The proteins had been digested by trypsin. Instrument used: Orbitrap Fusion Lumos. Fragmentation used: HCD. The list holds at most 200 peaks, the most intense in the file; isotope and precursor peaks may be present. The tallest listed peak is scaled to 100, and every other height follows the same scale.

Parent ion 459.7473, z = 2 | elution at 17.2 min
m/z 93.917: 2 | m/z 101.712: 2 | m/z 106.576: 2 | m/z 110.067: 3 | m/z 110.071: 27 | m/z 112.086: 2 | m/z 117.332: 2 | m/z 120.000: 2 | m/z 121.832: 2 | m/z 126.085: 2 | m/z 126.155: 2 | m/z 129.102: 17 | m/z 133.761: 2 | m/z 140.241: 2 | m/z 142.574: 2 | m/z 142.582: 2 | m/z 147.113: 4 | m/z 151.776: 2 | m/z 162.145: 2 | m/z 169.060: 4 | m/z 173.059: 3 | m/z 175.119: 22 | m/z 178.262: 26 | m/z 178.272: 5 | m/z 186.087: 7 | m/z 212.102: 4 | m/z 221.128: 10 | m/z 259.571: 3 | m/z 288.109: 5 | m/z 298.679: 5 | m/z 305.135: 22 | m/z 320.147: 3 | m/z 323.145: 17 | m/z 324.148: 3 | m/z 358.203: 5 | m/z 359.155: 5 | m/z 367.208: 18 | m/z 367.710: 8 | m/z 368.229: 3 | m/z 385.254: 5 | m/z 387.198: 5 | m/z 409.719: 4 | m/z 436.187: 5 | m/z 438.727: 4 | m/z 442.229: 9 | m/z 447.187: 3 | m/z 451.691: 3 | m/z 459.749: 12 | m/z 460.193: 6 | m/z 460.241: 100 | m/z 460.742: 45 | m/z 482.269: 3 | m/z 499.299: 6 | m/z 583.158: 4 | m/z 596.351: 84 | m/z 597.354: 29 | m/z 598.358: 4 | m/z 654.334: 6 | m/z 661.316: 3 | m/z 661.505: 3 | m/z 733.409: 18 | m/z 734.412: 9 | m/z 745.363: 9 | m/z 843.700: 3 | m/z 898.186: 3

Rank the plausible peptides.
GQHPNPLR (0.99)

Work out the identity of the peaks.
110.071,immonium H
112.086,immonium R-NH3
169.060,b2-NH3
175.119,y1
186.087,b2
212.102,internal PN
298.679,y5^2
305.135,b3-H2O
323.145,b3
324.148,b3 M+1
367.208,y6^2
367.710,y6^2 M+1
368.229,y3-NH3
385.254,y3
459.749,parent^2
482.269,y4-NH3
499.299,y4
596.351,y5
597.354,y5 M+1
598.358,y5 M+2
733.409,y6
734.412,y6 M+1

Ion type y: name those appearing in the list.
y1, y3, y4, y5 and y6.

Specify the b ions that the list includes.
b2 and b3.

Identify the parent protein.
Platelet-activating factor acetylhydrolase IB subunit alpha1 (PAFAH1B3, A0A0A0MU27, Papio anubis), residues 142 to 149.

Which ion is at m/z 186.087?
m/z: 186.087 | Ion: b2 | Description: the first 2 residues (GQ), charge 1+